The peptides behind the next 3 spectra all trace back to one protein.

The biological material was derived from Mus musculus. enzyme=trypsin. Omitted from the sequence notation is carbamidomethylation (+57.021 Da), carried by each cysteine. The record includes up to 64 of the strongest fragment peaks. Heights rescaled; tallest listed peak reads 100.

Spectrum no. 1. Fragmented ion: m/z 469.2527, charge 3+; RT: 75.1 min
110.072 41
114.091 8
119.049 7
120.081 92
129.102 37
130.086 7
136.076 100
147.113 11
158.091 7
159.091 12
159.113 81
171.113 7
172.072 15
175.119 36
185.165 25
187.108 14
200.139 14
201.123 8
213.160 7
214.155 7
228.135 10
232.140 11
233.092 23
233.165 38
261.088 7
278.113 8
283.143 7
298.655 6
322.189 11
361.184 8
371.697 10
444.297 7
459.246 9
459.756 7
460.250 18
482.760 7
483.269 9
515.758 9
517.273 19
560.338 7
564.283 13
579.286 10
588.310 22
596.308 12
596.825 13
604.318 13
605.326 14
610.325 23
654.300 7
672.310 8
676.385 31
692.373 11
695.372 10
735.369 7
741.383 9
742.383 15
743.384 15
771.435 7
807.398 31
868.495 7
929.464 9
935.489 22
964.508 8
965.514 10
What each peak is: y1 +R at 175.119; y2 +F at 322.189; y4 +QE at 579.286; y5 +I at 692.373; y6 +D at 807.398; y7 +K at 935.489; y10(2+) +GNI at 610.325; b2 +SV at 187.108; y1-17 at 158.091; y7-18(2+) at 459.246; a2 at 159.113; imm F at 120.081
First choice: SVGNIKDIQEFR (confident, 99%)

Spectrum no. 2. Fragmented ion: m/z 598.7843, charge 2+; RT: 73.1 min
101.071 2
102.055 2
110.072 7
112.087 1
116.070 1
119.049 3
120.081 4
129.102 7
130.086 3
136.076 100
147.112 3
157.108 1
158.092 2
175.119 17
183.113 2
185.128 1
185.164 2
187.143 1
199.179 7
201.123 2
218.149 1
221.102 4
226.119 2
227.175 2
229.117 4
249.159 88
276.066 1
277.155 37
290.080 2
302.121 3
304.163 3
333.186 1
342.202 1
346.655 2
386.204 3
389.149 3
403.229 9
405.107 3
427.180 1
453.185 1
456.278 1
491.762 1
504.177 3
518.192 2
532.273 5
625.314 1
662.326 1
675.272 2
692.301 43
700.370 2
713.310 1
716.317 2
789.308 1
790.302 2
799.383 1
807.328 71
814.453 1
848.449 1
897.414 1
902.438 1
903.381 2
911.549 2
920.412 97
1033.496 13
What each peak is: y1 +R at 175.119; y2 +E at 304.163; y3 +V at 403.229; y4 +E at 532.273; y5 +C at 692.301; y5(2+) at 346.655; y6 +D at 807.328; y7 +I at 920.412; y8 +L at 1033.496; b2 +YL at 277.155; y1-18 at 157.108; y1-17 at 158.092; y3-17 at 386.204; y5-17 at 675.272; y6-17 at 790.302; y7-17 at 903.381; a2 at 249.159; internal LI-28 at 199.179; internal ID-28 at 201.123; internal LI at 227.175; internal ID at 229.117; internal DC at 276.066; internal CE at 290.080; internal LID at 342.202; internal IDC at 389.149; internal DCE at 405.107; internal DCEV at 504.177; internal IDCE at 518.192; imm E at 102.055; imm R-17 at 112.087; imm Y at 136.076
First choice: YLIDCEVER (confident, 99%)

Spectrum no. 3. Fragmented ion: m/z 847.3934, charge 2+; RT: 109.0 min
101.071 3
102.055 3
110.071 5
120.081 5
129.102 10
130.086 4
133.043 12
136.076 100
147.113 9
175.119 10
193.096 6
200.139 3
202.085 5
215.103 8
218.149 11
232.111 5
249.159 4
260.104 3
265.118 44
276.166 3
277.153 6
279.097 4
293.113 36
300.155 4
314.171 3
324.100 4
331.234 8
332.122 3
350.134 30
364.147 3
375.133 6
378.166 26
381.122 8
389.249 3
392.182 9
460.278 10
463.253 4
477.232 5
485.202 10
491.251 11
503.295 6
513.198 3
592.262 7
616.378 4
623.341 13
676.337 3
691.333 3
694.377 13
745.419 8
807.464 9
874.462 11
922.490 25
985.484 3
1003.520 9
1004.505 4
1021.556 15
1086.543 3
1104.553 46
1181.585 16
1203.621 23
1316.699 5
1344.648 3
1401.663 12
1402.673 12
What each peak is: y1 +K at 147.113; y2 +A at 218.149; y3 +I at 331.234; y4 +E at 460.278; y5 +Y at 623.341; y6 +A at 694.377; y7 +L at 807.464; y8 +D at 922.490; y9 +V at 1021.556; y10 +C at 1181.585; y11 +Y at 1344.648; y12 +G at 1401.663; b2 +YE at 293.113; b3 +G at 350.134; b4 +Y at 513.198; y1-18 at 129.102; y1-17 at 130.086; y2-18 at 200.139; b3-18 at 332.122; a2 at 265.118; a4 at 485.202; internal CV-28 at 232.111; internal CV at 260.104; internal DLA at 300.155; internal EIA at 314.171; internal YC at 324.100; internal AYE at 364.147; internal CVD at 375.133; internal GYC at 381.122; internal LAYE at 477.232; imm E at 102.055; imm C(cam) at 133.043; imm Y at 136.076; y12 M+1 at 1402.673
First choice: YEGYCVDLAYEIAK (confident, 99%)
Probable second peptide in the scan: VDYLVTEEEINLTR, charge 2, m/z 847.44; its peaks: y1 at 175.119; b2 at 215.103; y2 at 276.166; b3 at 378.166; y3 at 389.249; b4 at 491.251; y4 at 503.295; y5 at 616.378; y6 at 745.419; y7 at 874.462; y9 at 1104.553; y10 at 1203.621; y11 at 1316.699

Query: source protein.
Glutamate receptor 3 (Gria3, Q9Z2W9).

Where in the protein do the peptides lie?
SVGNIKDIQEFR (186-197), YLIDCEVER (211-219), YEGYCVDLAYEIAK (445-458).

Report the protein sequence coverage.
35 of the 888 residues, or 4%.